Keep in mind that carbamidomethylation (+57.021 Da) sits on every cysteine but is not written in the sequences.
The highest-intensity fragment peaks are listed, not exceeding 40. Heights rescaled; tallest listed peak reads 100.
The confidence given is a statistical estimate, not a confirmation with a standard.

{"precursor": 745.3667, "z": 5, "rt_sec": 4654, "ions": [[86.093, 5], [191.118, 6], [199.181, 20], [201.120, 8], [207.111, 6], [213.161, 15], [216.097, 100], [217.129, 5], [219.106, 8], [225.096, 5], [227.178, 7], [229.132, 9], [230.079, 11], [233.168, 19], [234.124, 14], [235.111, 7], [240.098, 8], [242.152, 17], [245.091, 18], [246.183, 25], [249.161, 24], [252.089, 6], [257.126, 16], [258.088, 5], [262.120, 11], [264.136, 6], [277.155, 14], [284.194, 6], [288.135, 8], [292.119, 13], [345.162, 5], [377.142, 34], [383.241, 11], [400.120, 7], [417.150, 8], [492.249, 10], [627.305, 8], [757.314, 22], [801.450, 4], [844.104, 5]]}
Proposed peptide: FNDLGEEHFRGLVLVAFSQYLQQCPFEDHVK
Confidence: 0.60
Observed mass: 3721.797 Da
Peak identities:
234.124 → a2
245.091 → b2-NH3
246.183 → y2
262.120 → b2
377.142 → b3
383.241 → y3
492.249 → int SQYL
627.305 → y5

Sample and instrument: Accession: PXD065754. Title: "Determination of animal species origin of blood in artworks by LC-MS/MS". Conditions of this sample: extract: tryptic peptide digest. The enzyme used for digestion was trypsin. Recorded on timsTOF HT.